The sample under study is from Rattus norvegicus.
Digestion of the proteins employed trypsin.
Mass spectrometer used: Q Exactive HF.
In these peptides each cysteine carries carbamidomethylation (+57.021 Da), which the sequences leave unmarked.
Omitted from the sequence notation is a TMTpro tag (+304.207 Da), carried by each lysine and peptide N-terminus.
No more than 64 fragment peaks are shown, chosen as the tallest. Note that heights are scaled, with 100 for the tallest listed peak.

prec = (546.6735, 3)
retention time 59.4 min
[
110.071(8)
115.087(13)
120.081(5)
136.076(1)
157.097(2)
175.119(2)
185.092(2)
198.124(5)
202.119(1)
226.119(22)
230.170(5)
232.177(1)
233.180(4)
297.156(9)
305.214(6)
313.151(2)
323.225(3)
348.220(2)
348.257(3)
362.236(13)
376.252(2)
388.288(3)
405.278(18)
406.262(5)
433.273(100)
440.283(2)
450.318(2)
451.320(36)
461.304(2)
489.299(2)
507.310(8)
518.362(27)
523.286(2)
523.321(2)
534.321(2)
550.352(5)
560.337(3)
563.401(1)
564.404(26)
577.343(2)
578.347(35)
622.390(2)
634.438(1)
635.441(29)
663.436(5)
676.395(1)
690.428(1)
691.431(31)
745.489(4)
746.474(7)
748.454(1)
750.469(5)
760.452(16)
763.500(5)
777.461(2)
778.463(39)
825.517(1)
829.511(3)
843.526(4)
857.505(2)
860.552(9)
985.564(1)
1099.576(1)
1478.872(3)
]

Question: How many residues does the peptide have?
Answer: 10 residues.

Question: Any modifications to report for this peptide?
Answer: No, none.

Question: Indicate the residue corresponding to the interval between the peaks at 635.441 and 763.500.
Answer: Between the peaks lies a gap of 128.059, matching glutamine (Q), for which the residue mass is 128.059.

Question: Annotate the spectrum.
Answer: 157.097 = SP-CO internal; 185.092 = SP internal; 198.124 = PQ-CO internal; 226.119 = PQ internal; 297.156 = PQA internal; 305.214 = cleaved tag; 313.151 = SPQ internal; 406.262 = b1; 451.320 = y1; 489.299 = b2-H2O; 507.310 = b2; 550.352 = a3; 560.337 = b3-H2O; 564.404 = y2; 578.347 = b3; 635.441 = y3; 663.436 = a4; 691.431 = b4; 745.489 = y4-H2O; 746.474 = y4-NH3; 750.469 = a5; 760.452 = b5-H2O; 763.500 = y4; 778.463 = b5; 843.526 = y5-NH3; 857.505 = b6-H2O; 860.552 = y5; 985.564 = b7-H2O

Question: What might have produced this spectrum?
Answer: TTALSPQALK
Estimated confidence: high

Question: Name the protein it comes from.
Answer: Small G protein signaling modulator 2 (Sgsm2, A0A0U1RS33), residues 119 to 128.

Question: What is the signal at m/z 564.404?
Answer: m/z 564.404 is due to y2, that is, the last 2 residues (LK), charge 1+.